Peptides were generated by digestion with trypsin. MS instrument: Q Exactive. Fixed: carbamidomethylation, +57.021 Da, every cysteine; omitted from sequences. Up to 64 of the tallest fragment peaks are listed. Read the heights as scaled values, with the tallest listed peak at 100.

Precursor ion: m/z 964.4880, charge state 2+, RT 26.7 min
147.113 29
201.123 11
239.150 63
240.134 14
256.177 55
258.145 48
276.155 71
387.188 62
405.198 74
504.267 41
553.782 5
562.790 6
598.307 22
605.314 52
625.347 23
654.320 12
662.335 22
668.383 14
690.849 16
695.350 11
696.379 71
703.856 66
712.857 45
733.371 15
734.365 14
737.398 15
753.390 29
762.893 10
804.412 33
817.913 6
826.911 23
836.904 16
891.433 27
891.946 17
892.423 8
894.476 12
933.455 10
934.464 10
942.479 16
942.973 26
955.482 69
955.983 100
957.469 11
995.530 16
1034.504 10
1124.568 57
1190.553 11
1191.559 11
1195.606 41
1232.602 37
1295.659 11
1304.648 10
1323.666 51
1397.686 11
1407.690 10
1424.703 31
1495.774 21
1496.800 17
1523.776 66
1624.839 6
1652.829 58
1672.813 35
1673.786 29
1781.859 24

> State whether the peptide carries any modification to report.
None to report.

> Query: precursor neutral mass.
From (m/z − 1.00728) × 2 we get 1926.961 Da.

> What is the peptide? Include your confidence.
VRPSGQAPTTEAQTVEEK (confident, 99%)

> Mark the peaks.
147.11 = y1, 201.12 = int. TV, 239.15 = b2-NH3, 256.18 = b2, 258.15 = y2-H2O, 276.16 = y2, 387.19 = y3-H2O, 405.20 = y3, 504.27 = y4, 553.78 = b11-H2O^2+, 562.79 = b11^2+, 598.31 = b12^2+, 605.31 = y5, 625.35 = b6, 662.34 = b13^2+, 668.38 = a7, 696.38 = b7, 703.86 = b14-H2O^2+, 712.86 = b14^2+, 733.37 = y6, 753.39 = b15-H2O^2+, 804.41 = y7, 817.91 = b16-H2O^2+, 826.91 = b16^2+, 836.90 = y16^2+, 891.43 = b17^2+, 894.48 = b9, 933.46 = y8, 934.46 = y8 isotope, 955.48 = precursor-H2O^2+, 955.98 = precursor-NH3^2+, 995.53 = b10, 1034.50 = y9, 1124.57 = b11, 1195.61 = b12, 1232.60 = y11, 1323.67 = b13, 1407.69 = b14-NH3, 1424.70 = b14, 1523.78 = b15, 1652.83 = b16, 1672.81 = y16, 1781.86 = b17

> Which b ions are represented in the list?
b2, b6, b7, b9, b10, b11, b12, b13, b14, b15, b16 and b17.

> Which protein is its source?
Uncharacterized protein (F7D13_09300, A0ABX6EK14, Methylocystis rosea), residues 379 to 396 (shared; other genes: 1).

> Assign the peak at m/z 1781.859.
m/z 1781.859, ion b17, the first 17 residues (VRPSGQAPTTEAQTVEE), charge 1+.

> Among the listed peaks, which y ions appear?
y1, y2, y3, y4, y5, y6, y7, y8, y9, y11 and y16.